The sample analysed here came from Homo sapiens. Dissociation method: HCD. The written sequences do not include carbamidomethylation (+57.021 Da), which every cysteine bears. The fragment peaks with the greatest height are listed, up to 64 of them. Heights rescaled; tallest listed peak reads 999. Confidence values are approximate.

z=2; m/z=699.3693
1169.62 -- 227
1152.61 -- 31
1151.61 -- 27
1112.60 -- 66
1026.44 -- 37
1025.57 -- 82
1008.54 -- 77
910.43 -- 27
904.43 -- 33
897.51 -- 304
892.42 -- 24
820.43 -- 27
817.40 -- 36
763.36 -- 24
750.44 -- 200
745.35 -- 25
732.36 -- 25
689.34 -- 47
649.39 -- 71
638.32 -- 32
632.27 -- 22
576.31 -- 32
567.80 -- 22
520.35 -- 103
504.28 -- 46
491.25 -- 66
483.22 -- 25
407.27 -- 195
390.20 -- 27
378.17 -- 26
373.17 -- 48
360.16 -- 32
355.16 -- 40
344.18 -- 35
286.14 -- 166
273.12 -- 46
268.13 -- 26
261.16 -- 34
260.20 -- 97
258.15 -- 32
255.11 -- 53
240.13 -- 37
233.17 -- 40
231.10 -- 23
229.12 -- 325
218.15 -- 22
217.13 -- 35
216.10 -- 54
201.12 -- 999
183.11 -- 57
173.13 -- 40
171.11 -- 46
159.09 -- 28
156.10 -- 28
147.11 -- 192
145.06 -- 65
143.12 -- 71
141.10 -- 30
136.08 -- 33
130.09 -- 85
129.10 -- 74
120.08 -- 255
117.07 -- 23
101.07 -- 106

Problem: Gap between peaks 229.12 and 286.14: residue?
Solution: A residue mass of 57.02, that of glycine (G), matches the observed gap of 57.02.

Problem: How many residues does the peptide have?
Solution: 12 amino acid residues.

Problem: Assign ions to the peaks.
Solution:
147.11 → y1 +K
260.20 → y2 +I
407.27 → y3 +F
520.35 → y4 +I
649.39 → y5 +E
750.44 → y6 +T
897.51 → y7 +F
1025.57 → y8 +Q
1112.60 → y9 +S
1169.62 → y10 +G
229.12 → b2 +DL
286.14 → b3 +G
373.17 → b4 +S
129.10 → y1-H2O
130.09 → y1-NH3
1008.54 → y8-NH3
504.28 → y8-H2O(2+)
1151.61 → y10-H2O
576.31 → y10-H2O(2+)
268.13 → b3-H2O
355.16 → b4-H2O
483.22 → b5-H2O
201.12 → a2
258.15 → a3
117.07 → int(GS-CO)
143.12 → int(LG-CO)
145.06 → int(GS)
171.11 → int(LG)
216.10 → int(SQ)
231.10 → int(TE)
233.17 → int(IF-CO)
255.11 → int(GSQ-H2O)
261.16 → int(IF)
273.12 → int(GSQ)
344.18 → int(TEI)
360.16 → int(FTE-H2O)
378.17 → int(FTE)
390.20 → int(EIF)
491.25 → int(FTEI)
101.07 → immonium Q
120.08 → immonium F
1152.61 → y10-H2O iso1

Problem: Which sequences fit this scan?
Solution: {"DLGSQFTEIFIK": "99%"}

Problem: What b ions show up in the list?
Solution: b2, b3 and b4.